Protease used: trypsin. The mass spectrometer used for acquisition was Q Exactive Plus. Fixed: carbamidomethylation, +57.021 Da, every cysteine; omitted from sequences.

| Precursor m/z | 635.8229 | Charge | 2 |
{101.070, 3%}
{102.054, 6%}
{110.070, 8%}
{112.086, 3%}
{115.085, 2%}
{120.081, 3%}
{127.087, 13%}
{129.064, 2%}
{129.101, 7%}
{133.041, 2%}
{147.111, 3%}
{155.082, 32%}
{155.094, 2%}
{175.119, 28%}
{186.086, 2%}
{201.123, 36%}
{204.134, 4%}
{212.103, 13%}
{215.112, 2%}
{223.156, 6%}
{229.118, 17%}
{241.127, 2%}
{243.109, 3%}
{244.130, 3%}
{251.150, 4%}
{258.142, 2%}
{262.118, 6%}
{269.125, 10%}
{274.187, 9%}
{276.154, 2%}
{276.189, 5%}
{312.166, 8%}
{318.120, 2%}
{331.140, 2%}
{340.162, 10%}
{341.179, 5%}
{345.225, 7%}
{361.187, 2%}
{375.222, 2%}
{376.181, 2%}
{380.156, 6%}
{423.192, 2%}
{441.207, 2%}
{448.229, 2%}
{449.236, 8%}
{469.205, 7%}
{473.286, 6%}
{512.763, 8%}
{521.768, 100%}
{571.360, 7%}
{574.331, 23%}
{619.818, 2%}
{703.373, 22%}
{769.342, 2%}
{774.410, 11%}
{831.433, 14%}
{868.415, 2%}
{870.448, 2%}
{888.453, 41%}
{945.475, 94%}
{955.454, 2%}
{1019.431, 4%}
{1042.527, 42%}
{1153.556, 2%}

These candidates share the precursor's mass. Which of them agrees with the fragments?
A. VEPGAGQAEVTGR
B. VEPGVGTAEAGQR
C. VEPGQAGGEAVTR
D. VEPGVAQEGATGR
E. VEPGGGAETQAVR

VEPGGGAETQAVR, listed as E.

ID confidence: very strong
Peak annotations: y1 = 175.12 | y2 = 274.19 | y3 = 345.23 | y4 = 473.29 | y5 = 574.33 | y6 = 703.37 | y7 = 774.41 | y8 = 831.43 | y9 = 888.45 | y10 = 945.48 | y11 = 1042.53 | y11++ = 521.77 | b2 = 229.12 | y9-H2O = 870.45 | y11-H2O++ = 512.76 | y12-H2O = 1153.56 | a2 = 201.12 | int(PG-CO) = 127.09 | int(GA) = 129.06 | int(PG) = 155.08 | int(GGA) = 186.09 | int(PGG) = 212.10 | int(GGGA) = 243.11 | int(PGGG) = 269.13 | int(PGGGA) = 340.16 | int(PGGGAE) = 469.21 | imm Q = 101.07 | imm E = 102.05 | imm R-NH3 = 112.09